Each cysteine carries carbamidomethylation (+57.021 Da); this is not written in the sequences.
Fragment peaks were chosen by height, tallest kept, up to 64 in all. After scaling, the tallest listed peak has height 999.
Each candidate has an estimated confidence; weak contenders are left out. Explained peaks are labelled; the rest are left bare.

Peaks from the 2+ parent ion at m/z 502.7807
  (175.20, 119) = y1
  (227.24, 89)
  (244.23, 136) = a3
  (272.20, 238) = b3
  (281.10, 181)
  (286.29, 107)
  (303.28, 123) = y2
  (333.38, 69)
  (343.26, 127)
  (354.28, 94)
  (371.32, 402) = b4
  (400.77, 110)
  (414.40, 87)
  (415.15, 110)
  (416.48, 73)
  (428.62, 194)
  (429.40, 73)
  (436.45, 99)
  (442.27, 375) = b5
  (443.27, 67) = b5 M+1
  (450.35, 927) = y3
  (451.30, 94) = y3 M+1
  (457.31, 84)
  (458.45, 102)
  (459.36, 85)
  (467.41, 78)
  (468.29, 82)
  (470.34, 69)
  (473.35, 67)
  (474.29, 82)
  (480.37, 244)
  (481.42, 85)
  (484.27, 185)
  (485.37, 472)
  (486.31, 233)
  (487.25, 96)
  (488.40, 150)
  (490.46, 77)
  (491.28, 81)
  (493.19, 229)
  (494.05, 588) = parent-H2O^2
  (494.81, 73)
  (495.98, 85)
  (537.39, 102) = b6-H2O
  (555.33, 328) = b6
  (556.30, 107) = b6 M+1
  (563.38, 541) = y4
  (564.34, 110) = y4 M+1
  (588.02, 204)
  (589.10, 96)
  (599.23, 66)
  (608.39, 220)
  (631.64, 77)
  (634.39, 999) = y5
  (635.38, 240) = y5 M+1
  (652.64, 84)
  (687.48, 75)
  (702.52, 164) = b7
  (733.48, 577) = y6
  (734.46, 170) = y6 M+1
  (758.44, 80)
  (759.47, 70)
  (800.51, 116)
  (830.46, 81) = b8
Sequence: N[+0.9840]GVVAIFQR
Confidence: near certain, 98%
Monoisotopic mass: 1003.5451 Da | Error: +1.8 ppm | Intensity explained: 56% | Precursor neutral mass: 1003.547 Da

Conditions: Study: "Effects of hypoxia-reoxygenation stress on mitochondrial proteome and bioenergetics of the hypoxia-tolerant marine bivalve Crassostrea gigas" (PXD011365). Origin (species): Magallana gigas. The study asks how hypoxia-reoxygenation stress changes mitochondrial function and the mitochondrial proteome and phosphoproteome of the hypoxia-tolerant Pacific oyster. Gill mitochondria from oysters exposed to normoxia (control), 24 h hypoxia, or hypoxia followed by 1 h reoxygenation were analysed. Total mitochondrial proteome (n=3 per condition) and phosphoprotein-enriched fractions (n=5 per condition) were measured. Recorded for this sample: material: gill mitochondria; extract: phosphoprotein-enriched mitochondrial proteins. Proteins were digested with trypsin. Spectra were acquired by CID fragmentation. Fragment m/z values are accurate only to about 0.5.